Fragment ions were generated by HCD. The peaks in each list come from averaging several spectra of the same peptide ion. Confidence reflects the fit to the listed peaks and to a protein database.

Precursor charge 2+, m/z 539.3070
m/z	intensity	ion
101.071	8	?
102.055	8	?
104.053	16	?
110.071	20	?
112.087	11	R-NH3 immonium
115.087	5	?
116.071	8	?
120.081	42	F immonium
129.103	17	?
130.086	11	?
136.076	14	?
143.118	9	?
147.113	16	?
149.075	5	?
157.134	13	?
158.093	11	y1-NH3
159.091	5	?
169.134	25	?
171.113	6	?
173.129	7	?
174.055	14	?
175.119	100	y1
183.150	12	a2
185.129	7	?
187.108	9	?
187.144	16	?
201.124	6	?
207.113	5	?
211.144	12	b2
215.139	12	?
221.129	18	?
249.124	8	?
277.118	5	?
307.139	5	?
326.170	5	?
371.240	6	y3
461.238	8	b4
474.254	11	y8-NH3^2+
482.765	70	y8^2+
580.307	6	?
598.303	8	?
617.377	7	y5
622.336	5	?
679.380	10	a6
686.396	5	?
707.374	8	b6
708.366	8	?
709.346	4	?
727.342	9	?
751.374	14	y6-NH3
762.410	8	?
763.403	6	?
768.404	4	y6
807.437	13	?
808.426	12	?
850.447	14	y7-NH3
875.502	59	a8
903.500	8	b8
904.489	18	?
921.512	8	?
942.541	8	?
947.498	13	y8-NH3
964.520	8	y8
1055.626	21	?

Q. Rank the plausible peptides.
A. LPVEFVPVR + a sodium ion in place of a proton (+21.982 Da) (site open) - very strong, 99%

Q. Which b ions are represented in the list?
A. b2, b4, b6 and b8.

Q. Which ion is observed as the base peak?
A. At m/z 175.119 the ion is y1, which denotes the last residue (R), charge 1+.

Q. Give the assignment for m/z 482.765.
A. That peak, m/z 482.765, is y8^2+: the last 8 residues (PVEFVPVR), charge 2+.